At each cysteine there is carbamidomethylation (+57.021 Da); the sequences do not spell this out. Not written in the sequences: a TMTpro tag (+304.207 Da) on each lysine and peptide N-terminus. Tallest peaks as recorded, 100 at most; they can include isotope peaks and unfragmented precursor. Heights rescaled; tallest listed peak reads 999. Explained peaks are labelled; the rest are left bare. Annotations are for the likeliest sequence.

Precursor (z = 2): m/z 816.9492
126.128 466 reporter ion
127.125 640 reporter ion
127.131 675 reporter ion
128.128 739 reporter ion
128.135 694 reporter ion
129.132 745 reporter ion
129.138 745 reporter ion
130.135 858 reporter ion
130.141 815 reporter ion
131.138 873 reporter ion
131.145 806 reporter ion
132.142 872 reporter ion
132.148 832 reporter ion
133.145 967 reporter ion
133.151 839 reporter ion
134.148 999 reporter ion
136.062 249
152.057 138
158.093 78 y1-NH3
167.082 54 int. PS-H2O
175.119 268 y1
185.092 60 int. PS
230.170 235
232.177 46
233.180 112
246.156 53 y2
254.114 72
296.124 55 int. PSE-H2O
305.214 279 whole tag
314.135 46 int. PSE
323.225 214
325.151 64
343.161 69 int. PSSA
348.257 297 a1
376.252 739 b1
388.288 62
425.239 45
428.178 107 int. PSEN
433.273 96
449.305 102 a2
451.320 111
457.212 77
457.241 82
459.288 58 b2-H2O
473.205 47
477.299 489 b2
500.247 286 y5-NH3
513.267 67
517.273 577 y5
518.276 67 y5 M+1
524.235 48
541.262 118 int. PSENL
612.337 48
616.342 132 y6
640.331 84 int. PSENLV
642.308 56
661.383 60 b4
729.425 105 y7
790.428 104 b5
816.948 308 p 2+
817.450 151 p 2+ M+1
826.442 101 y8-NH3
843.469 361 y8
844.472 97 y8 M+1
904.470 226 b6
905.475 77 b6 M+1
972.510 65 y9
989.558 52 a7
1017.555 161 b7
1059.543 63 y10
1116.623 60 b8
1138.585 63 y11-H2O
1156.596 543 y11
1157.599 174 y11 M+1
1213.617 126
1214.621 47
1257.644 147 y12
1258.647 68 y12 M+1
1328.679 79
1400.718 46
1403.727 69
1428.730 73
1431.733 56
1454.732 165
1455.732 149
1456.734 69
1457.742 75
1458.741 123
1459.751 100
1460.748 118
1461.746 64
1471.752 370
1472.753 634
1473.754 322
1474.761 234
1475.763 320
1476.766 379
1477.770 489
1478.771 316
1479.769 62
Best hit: ATPSENLVPSSAR (prob. 99%)
Cleavages seen: 10 of 12
Source protein: Cleavage and polyadenylation specificity factor subunit 7 (Cpsf7, Q8BTV2)
Residues: 202-214
Measured neutral mass: 1631.884 Da

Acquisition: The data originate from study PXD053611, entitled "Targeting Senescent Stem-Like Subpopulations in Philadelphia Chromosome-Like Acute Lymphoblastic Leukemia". The sample analysed here came from Mus musculus. Sample conditions: run type: fraction series; material: leukemia cells from xenograft; health: CRLF2-rearranged Ph-like B-cell acute lymphoblastic leukemia; treatment: ruxolitinib in vivo; extract: TiO2 phosphopeptide enrichment; mixed channels: ruxolitinib 0, 3, 7, 28, 56 days in two xenograft models; fraction: 20. The protease used was trypsin. Note that the data were acquired on Q Exactive HF with HCD fragmentation.